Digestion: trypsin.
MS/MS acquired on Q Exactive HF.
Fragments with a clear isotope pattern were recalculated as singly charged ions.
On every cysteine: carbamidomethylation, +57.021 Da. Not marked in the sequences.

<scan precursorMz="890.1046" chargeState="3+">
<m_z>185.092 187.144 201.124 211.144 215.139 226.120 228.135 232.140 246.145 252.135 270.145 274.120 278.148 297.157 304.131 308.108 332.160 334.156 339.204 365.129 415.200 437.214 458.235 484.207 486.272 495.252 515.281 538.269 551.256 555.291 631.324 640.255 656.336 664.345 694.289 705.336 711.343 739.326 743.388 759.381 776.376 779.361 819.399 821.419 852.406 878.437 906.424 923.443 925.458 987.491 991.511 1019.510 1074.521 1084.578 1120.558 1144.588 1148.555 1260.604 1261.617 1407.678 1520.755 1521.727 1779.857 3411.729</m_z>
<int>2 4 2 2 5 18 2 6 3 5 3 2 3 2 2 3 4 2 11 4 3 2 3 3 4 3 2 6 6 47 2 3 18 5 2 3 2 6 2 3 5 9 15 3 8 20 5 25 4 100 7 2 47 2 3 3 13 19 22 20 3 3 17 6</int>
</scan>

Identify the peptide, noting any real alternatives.
FCGFQVLAPQIFWSPAYTPPEGR
Est. probability: 99%

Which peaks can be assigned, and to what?
internal SP (185.092) | internal PQ (226.120) | internal QV (228.135) | y2 (232.140) | internal WS (274.120) | y5++ (278.148) | internal APQ (297.157) | b2 (308.108) | internal PAY (332.160) | internal FW (334.156) | internal PQI (339.204) | b3 (365.129) | y8-NH3++ (437.214) | y4 (458.235) | internal PQIF (486.272) | y5-NH3 (538.269) | y5 (555.291) | b5 (640.255) | y6 (656.336) | b6 (739.326) | internal PQIFWS (759.381) | y7 (819.399) | b7 (852.406) | b8-NH3 (906.424) | b8 (923.443) | y9 (987.491) | y10 (1074.521) | a10 (1120.558) | b10 (1148.555) | y11 (1260.604) | y11 M+1 (1261.617) | y12 (1407.678) | y13 (1520.755)

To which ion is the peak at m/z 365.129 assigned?
The ion at m/z 365.129 is b3, corresponding to the first 3 residues (FCG), charge 1+.